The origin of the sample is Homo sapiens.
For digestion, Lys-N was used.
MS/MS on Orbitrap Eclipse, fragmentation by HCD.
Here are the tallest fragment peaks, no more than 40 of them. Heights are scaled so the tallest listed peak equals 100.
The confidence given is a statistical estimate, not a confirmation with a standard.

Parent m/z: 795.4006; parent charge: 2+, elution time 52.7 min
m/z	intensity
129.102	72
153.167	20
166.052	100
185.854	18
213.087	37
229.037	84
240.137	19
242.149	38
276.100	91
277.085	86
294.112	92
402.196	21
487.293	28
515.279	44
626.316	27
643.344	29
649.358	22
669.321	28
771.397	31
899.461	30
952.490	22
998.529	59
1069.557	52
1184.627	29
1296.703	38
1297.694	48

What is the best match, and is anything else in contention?
1) KDSAIQQQVANLQM[+15.9949] - 0.99

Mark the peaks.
{"166.052": "y1", "242.149": "internal IQ", "276.100": "y2-H2O", "277.085": "y2-NH3", "294.112": "y2", "402.196": "b4", "515.279": "b5", "626.316": "b6-NH3", "643.344": "b6", "771.397": "b7", "899.461": "b8", "998.529": "b9", "1069.557": "b10", "1296.703": "b12"}

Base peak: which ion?
At m/z 166.052 the ion is y1, which denotes the last residue (M), charge 1+.

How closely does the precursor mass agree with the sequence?
The mass error is -0.8 ppm, as the calculated m/z is 795.4012.

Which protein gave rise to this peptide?
Cytoplasmic dynein 1 heavy chain 1 (DYNC1H1, Q14204), residues 1228 to 1241.

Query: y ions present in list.
y1 and y2.